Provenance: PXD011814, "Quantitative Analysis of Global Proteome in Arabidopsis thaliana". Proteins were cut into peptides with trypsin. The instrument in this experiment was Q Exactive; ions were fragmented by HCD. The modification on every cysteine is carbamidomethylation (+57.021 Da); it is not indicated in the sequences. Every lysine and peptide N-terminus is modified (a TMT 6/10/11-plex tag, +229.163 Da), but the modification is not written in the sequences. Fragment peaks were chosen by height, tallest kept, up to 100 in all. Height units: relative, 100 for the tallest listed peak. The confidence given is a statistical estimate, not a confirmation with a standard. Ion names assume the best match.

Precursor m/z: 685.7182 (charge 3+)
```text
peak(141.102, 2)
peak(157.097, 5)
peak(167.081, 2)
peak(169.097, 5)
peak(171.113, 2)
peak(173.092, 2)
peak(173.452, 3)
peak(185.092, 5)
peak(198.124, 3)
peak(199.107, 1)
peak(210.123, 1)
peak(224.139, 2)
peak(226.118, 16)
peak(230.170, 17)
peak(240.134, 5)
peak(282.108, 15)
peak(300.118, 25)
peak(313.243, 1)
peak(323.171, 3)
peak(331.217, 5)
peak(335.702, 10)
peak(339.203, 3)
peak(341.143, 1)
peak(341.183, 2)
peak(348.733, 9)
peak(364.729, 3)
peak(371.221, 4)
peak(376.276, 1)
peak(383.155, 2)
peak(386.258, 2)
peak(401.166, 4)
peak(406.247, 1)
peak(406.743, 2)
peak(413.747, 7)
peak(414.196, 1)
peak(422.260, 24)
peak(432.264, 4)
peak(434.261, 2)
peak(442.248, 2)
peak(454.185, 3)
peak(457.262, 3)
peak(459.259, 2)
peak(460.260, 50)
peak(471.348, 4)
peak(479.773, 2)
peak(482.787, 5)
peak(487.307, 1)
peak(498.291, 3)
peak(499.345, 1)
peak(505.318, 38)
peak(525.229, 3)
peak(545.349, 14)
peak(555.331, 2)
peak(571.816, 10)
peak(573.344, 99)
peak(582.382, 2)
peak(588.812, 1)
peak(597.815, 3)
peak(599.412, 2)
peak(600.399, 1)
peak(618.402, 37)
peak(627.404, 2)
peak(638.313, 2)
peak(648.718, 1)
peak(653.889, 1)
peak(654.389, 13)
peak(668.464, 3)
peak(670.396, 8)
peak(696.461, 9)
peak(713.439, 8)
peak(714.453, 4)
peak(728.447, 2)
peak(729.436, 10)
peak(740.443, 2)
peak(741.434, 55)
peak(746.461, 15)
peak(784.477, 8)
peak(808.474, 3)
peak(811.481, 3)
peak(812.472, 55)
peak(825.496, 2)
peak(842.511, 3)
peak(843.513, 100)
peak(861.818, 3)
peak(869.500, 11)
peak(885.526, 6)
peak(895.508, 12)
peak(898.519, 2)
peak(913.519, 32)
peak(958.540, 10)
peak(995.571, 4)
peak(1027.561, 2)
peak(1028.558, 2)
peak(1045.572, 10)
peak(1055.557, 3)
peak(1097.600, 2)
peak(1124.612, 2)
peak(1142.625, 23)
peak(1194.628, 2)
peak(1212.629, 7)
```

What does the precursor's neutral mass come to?
The calculation (m/z − 1.00728) × 3 returns 2054.133 Da.

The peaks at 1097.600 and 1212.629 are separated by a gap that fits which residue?
The observed gap, 115.029, agrees with the residue mass of aspartate (D), 115.027.

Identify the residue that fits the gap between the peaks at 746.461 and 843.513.
The distance between the peaks is 97.052, which fits the residue mass of proline (P), 97.053.

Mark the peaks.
[(505.318, "y2 +KE"), (618.402, "y3 +L"), (746.461, "y4 +Q"), (843.513, "y5 +P"), (422.260, "y5²⁺"), (958.540, "y6 +D"), (479.773, "y6²⁺"), (1045.572, "y7 +S"), (1142.625, "y8 +P"), (571.816, "y8²⁺"), (331.217, "b1 +T"), (460.260, "b2 +E"), (573.344, "b3 +I"), (670.396, "b4 +P"), (741.434, "b5 +A"), (812.472, "b6 +A"), (913.519, "b7 +T"), (1097.600, "b9 +PS"), (1212.629, "b10 +D"), (487.307, "y2-H2O"), (728.447, "y4-H2O"), (729.436, "y4-NH3"), (364.729, "y4-H2O²⁺"), (825.496, "y5-H2O"), (413.747, "y5-NH3²⁺"), (1027.561, "y7-H2O"), (1124.612, "y8-H2O"), (442.248, "b2-H2O"), (555.331, "b3-H2O"), (895.508, "b7-H2O"), (1194.628, "b10-H2O"), (432.264, "a2"), (545.349, "a3"), (713.439, "a5"), (784.477, "a6"), (885.526, "a7"), (141.102, "int(PA-CO)"), (157.097, "int(PS-CO)"), (167.081, "int(PS-H2O)"), (169.097, "int(PA)"), (171.113, "int(TP-CO)"), (173.092, "int(AT)"), (185.092, "int(PS)"), (198.124, "int(PQ-CO)"), (199.107, "int(TP)"), (226.118, "int(PQ)"), (240.134, "int(PAA)"), (282.108, "int(PSD-H2O)"), (300.118, "int(PSD)"), (339.203, "int(PQL)"), (341.143, "int(DPQ)"), (341.183, "int(PAAT)"), (401.166, "int(TPSD)"), (471.348, "int(LK)"), (525.229, "int(PSDPQ)"), (599.412, "int(QLK)"), (638.313, "int(PSDPQL)"), (696.461, "int(PQLK)"), (230.170, "tag ion"), (1028.558, "y7-H2O+i")]

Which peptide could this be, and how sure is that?
1. TEIPAATPSDPQLKE	confident, 99%

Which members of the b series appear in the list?
b1, b2, b3, b4, b5, b6, b7, b9 and b10.

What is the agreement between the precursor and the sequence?
The error is +1.3 ppm relative to the theoretical m/z of 685.7173.